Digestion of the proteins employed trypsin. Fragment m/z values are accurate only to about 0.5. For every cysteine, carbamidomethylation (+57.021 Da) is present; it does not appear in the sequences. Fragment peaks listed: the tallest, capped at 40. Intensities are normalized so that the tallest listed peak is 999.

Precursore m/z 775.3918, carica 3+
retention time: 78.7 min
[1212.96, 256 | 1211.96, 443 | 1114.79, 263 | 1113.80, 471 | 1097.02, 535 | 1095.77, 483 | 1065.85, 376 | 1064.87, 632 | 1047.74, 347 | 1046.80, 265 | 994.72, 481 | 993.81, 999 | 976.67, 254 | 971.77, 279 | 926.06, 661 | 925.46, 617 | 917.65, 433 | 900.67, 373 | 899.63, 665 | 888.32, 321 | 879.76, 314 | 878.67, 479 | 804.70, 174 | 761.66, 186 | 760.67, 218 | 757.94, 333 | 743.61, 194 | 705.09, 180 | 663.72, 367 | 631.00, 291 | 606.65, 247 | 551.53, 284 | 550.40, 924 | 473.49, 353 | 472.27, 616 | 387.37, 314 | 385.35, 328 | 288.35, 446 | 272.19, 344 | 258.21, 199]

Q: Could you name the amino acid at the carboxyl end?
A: That is arginine (R).

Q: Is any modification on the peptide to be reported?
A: None.

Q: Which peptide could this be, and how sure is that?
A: ECLEKQEPVFADTNLYVLR
ID confidence: 99%
Other candidates: nothing close

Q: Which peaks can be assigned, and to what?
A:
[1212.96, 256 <y10 isotope> | 1211.96, 443 <y10> | 1114.79, 263 <b9 isotope> | 1113.80, 471 <b9> | 1097.02, 535 <unassigned> | 1095.77, 483 <unassigned> | 1065.85, 376 <y9 isotope> | 1064.87, 632 <y9> | 1047.74, 347 <unassigned> | 1046.80, 265 <y9-H2O> | 994.72, 481 <y8 isotope> | 993.81, 999 <y8> | 976.67, 254 <y8-NH3> | 971.77, 279 <unassigned> | 926.06, 661 <unassigned> | 925.46, 617 <unassigned> | 917.65, 433 <b7> | 900.67, 373 <b7-H2O isotope> | 899.63, 665 <b7-H2O> | 888.32, 321 <b15++> | 879.76, 314 <y7 isotope> | 878.67, 479 <y7> | 804.70, 174 <unassigned> | 761.66, 186 <unassigned> | 760.67, 218 <unassigned> | 757.94, 333 <unassigned> | 743.61, 194 <unassigned> | 705.09, 180 <unassigned> | 663.72, 367 <y5> | 631.00, 291 <b10++> | 606.65, 247 <y10++> | 551.53, 284 <y4 isotope> | 550.40, 924 <y4> | 473.49, 353 <unassigned> | 472.27, 616 <unassigned> | 387.37, 314 <y3> | 385.35, 328 <unassigned> | 288.35, 446 <y2> | 272.19, 344 <unassigned> | 258.21, 199 <unassigned>]

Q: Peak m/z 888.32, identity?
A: m/z 888.32 is identified as b15++, representing the first 15 residues (ECLEKQEPVFADTNL), charge 2+.

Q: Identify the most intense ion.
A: Identity of m/z 993.81: y8 - the last 8 residues (DTNLYVLR), charge 1+.